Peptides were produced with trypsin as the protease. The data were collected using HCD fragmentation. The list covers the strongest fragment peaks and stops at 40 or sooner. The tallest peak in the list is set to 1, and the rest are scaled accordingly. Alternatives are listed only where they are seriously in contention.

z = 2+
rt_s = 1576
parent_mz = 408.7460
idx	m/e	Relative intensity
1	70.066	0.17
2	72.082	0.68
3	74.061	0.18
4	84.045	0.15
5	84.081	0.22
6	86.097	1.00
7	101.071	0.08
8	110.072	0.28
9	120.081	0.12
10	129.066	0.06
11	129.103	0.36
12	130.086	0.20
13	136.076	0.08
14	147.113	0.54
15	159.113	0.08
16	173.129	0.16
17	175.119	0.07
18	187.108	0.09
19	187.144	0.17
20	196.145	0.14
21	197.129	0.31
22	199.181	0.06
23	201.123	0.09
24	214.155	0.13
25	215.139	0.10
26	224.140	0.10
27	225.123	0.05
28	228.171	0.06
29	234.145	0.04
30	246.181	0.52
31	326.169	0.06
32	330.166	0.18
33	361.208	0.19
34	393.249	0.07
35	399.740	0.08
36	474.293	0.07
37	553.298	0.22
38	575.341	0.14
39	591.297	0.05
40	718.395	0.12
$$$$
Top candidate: QLTIDVK (confidence 0.99)
Mods: none | Monoisotopic mass: 815.4753 Da | Precursor error: +2.7 ppm | Backbone bonds with an ion: 5 of 6 | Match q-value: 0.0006 | Observed mass: 815.477 Da | Residues whose order the peaks leave open: Q1-L2
Fragment ions: 72.082 is imm(V); 74.061 is imm(T); 84.045 is imm(Q-NH3); 84.081 is imm(K-NH3); 86.097 is imm(L/I); 101.071 is a1; 129.103 is y1-H2O; 130.086 is y1-NH3; 147.113 is y1; 187.144 is int LT-CO; 197.129 is int LT-H2O; 214.155 is a2; 215.139 is int LT; 224.140 is b2-H2O; 225.123 is b2-NH3; 228.171 is y2-H2O; 246.181 is y2; 326.169 is b3-NH3; 330.166 is int TID; 361.208 is y3; 399.740 is p-H2O++; 474.293 is y4; 553.298 is b5-H2O; 575.341 is y5